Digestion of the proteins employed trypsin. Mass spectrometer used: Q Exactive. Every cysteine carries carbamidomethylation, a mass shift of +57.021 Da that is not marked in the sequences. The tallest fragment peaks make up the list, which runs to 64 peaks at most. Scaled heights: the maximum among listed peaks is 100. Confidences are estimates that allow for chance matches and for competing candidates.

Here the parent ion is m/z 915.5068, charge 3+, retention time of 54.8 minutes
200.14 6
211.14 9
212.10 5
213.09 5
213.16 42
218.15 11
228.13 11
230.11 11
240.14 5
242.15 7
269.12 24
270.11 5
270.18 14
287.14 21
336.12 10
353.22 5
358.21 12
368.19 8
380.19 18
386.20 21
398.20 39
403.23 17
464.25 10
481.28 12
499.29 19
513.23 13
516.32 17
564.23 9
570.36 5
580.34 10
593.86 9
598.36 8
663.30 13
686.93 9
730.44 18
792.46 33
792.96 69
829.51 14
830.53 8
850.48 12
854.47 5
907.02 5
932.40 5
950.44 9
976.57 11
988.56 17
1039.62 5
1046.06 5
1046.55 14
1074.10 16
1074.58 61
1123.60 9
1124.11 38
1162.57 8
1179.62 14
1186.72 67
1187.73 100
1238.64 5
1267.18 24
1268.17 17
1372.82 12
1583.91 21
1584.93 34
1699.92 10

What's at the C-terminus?
It is lysine (K).

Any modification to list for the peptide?
Modifications to report: none.

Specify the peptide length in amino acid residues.
It has 26 residues.

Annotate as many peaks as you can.
218.15 = y2 | 403.23 = y4 | 516.32 = y5 | 730.44 = y7 | 829.51 = y8 | 976.57 = y9 | 1186.72 = y11 | 593.86 = y11^2+ | 1583.91 = y15 | 792.46 = y15^2+ | 1123.60 = y21^2+ | 213.16 = b2 | 270.18 = b3 | 499.29 = b5 | 598.36 = b6 | 1046.55 = b10 | 200.14 = y2-H2O | 386.20 = y4-NH3 | 353.22 = b4-H2O | 481.28 = b5-H2O | 580.34 = b6-H2O | 570.36 = a6 | 269.12 = internal-GTQ-H2O | 270.11 = internal-PDG | 287.14 = internal-GTQ | 336.12 = internal-GDY | 358.21 = internal-PLF | 398.20 = internal-PDGK

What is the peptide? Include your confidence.
1) LVGTQVGDYLDPDGKPLFVTILNAAK	99%